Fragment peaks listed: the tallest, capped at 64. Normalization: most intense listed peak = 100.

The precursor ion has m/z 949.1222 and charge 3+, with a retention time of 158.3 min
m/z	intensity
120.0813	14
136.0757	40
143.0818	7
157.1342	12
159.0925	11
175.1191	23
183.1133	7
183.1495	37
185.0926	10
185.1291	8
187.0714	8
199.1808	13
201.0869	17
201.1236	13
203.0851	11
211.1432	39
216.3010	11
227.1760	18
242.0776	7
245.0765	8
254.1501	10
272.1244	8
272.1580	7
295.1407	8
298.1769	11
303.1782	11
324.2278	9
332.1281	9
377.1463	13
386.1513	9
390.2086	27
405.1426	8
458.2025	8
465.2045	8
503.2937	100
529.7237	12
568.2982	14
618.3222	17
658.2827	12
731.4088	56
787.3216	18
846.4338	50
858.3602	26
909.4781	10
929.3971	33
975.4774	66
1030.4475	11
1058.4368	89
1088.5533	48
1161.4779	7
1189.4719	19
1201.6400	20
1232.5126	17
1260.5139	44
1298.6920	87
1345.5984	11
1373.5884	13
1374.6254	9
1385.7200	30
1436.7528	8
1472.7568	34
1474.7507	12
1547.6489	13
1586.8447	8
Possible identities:
1. GEDRAEEAAEMAISSPLLEDIDLSGAR	99%
Molecular formula: C117H193N33O47S | Calculated monoisotopic mass: 2844.3447 Da | Precursor mass error: +0.0 ppm | Backbone bonds with an ion: 22 of 26 | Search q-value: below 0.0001 | Protein match: Cell division protein FtsZ (ftsZ, B4F106) | Protein positions: 232-258 | Species: Proteus mirabilis | Precursor neutral mass: 2844.345 Da | Residues the ladder does not order: G1-E2, D3-R4, A5-E6, G25-A26
Peaks accounted for:
mz,ion
503.2937,y5+
1058.4368,b10+
1298.6920,y12+
975.4774,y9+
731.4088,y7+
846.4338,y8+
1088.5533,y10+
1260.5139,b12+
211.1432,PL internal
183.1495,PL-CO internal
1472.7568,y14+
929.3971,b9+
1385.7200,y13+
390.2086,y4+
858.3602,b8+
175.1191,y1+
1201.6400,y11+
1189.4719,b11+
227.1760,LL internal
787.3216,b7+
201.0869,AE internal
618.3222,y6+
568.2982,PLLED internal
199.1808,LL-CO internal
1373.5884,b13+
1547.6489,b15+
201.1236,IS internal
658.2827,b6+
157.1342,AI-CO internal
529.7237,b10++
298.1769,SPL internal
203.0851,MA internal
1345.5984,a13+
303.1782,y3+
1030.4475,a10+
185.0926,SP internal
254.1501,AIS-H2O internal
324.2278,PLL internal
332.1281,AEM internal
458.2025,b4+
187.0714,b2+
465.2045,b9++
272.1244,EAA internal
185.1291,AI internal
245.0765,ED internal
183.1133,IS-H2O internal
143.0818,AA internal
1161.4779,a11+
272.1580,AIS internal

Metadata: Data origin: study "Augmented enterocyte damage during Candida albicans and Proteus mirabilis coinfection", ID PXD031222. Organisms in this study: Candida albicans and Proteus mirabilis HI4320. Recorded for this sample: strain: HI4320; medium: KBM cell culture medium; treatment: none (unconditioned medium); time: 5 h. The enzyme used for digestion was trypsin. For these measurements the instrument was Q Exactive HF.